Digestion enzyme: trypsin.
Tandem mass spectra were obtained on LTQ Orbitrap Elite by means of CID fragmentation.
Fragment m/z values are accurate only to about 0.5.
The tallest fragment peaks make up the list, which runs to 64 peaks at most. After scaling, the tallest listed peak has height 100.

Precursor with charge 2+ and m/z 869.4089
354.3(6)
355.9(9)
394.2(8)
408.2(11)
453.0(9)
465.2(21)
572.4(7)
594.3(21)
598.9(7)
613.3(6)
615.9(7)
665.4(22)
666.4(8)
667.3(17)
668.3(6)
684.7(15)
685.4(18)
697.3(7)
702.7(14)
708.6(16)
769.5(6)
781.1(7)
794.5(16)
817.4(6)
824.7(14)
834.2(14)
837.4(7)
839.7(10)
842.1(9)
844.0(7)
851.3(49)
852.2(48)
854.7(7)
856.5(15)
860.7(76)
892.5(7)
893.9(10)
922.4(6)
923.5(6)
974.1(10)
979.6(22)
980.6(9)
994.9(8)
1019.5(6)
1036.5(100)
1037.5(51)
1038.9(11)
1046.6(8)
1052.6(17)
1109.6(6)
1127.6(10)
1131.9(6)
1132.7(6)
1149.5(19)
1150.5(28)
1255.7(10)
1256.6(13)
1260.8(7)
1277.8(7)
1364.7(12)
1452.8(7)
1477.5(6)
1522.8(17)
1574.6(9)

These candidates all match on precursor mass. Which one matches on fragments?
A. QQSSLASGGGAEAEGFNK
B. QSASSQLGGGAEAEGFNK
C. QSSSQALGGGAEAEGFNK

The answer is B. Series b and y, matched ions: 10 for A, 14 for B and 12 for C.

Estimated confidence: 99%
Fragment assignments: 1036.5 -> y11, 860.7 -> p-H2O^2+, 1037.5 -> y11 M+1, 665.4 -> y6, 979.6 -> y10, 465.2 -> y4, 594.3 -> y5, 1149.5 -> y12, 685.4 -> b7-NH3, 1522.8 -> y16, 794.5 -> y7, 856.5 -> b10-NH3, 1256.6 -> b14-NH3, 1364.7 -> y14, 408.2 -> y3, 1255.7 -> b14-H2O, 1127.6 -> b13-NH3, 453.0 -> y9-H2O^2+, 980.6 -> y10 M+1, 666.4 -> y6 M+1, 1277.8 -> y13, 572.4 -> b6-NH3, 1260.8 -> y13-NH3, 1477.5 -> b16, 1132.7 -> y12-NH3, 922.4 -> y9, 1019.5 -> y11-NH3